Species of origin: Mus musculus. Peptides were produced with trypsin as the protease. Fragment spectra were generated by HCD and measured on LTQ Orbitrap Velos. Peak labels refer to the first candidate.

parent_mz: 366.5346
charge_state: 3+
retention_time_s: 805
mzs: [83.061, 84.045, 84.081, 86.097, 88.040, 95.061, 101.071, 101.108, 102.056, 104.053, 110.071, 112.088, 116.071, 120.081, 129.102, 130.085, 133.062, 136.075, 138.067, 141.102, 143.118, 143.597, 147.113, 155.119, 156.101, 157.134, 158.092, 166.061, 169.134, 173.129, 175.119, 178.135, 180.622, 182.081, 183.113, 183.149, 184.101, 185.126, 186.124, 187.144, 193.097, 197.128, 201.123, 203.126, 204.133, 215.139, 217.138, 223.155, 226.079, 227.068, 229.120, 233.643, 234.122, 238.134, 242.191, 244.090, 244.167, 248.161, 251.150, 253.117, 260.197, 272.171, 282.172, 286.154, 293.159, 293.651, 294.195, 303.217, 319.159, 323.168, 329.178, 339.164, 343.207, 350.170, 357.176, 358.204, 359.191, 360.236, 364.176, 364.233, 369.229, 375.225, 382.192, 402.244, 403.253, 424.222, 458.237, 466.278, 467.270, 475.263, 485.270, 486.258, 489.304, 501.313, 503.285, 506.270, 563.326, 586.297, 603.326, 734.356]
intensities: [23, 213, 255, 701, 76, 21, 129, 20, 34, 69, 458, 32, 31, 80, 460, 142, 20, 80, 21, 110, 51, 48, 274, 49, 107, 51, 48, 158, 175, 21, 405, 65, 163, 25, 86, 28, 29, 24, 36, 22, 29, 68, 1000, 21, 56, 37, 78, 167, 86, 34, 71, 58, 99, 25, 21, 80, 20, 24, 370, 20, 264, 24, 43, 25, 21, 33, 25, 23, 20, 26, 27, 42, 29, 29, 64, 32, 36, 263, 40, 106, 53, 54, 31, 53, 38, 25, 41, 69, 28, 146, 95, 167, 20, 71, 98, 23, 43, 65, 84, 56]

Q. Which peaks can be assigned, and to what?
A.
- y1 +R, 175.119
- y2 +K, 303.217
- y3 +G, 360.236
- y3++, 180.622
- y4 +N(deam), 475.263
- y4++, 238.134
- y5 +Q, 603.326
- y6 +M, 734.356
- y7++ +L, 424.222
- b2 +IH, 251.150
- b3 +L, 364.233
- y1-NH3, 158.092
- y2-NH3++, 143.597
- y3-NH3, 343.207
- y4-NH3, 458.237
- y5-NH3, 586.297
- y5-NH3++, 293.651
- a2, 223.155
- internal-HLM, 382.192
- imm Q-NH3, 84.045
- imm K-NH3, 84.081
- imm L/I, 86.097
- imm Q, 101.071
- imm K, 101.108
- imm M, 104.053
- imm H, 110.071
- imm R-NH3, 112.088

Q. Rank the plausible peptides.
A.
1. IHLMQN(deam)GKR [very strong, 99%]